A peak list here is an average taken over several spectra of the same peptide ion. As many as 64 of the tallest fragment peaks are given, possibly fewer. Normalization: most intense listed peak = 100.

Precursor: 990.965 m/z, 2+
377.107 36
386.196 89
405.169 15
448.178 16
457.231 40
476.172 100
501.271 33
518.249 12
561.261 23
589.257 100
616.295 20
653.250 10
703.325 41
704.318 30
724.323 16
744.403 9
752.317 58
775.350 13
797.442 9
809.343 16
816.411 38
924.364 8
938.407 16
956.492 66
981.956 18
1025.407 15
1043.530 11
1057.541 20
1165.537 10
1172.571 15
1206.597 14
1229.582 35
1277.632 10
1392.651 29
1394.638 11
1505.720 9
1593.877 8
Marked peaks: 744.403 (y6), 956.492 (y8 +PD), 1057.541 (y9 +T), 1172.571 (y10 +D), 1229.582 (y11 +G), 1392.651 (y12 +Y), 1505.720 (y13 +I), 377.107 (b3 +C[Carbamidomethyl]TD), 476.172 (b4 +V), 589.257 (b5 +I), 752.317 (b6 +Y), 809.343 (b7 +G), 924.364 (b8 +D), 1025.407 (b9 +T), 448.178 (a4), 561.261 (a5), 724.323 (a6), 981.956 (precursor-H2O 2+)
Call: C[Carbamidomethyl]TDVIYGDTPDDIVEIR (confident, 99%)
Monoisotopic mass: 1979.9146 Da | Bonds covered: 8 of 16

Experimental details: This one is from Zea mays. Acquired with CID fragmentation.